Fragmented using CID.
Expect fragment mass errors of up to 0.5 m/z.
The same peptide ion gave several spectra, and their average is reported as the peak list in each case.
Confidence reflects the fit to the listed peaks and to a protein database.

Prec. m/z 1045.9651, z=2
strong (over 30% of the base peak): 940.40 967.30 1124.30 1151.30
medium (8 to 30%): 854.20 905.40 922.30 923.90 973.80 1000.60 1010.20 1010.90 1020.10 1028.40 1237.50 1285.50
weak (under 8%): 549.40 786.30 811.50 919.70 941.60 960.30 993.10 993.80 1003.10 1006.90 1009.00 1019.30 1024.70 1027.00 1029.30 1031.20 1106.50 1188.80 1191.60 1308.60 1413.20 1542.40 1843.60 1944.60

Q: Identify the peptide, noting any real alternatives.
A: Q(-17.03)YYESEALAIDFEDWTK [99%]

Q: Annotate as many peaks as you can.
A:
* 549.40 = y(4)
* 854.20 = b(7)
* 922.30 = y(7)-H2O
* 940.40 = y(7)
* 941.60 = y(7) isotope
* 967.30 = b(8)
* 1010.20 = a(9)
* 1020.10 = b(9)-H2O
* 1106.50 = y(9)-H2O
* 1124.30 = y(9)
* 1151.30 = b(10)
* 1237.50 = y(10)
* 1308.60 = y(11)
* 1542.40 = b(13)
* 1843.60 = b(15)
* 1944.60 = b(16)

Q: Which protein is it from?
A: Corticosteroid-binding globulin (Serpina6, P31211), residues 141 to 157.

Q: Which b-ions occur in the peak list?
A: b7, b8, b10, b13, b15 and b16.

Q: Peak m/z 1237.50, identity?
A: You are looking at y(10) at m/z 1237.50, which corresponds to the last 10 residues (LAIDFEDWTK), charge 1+.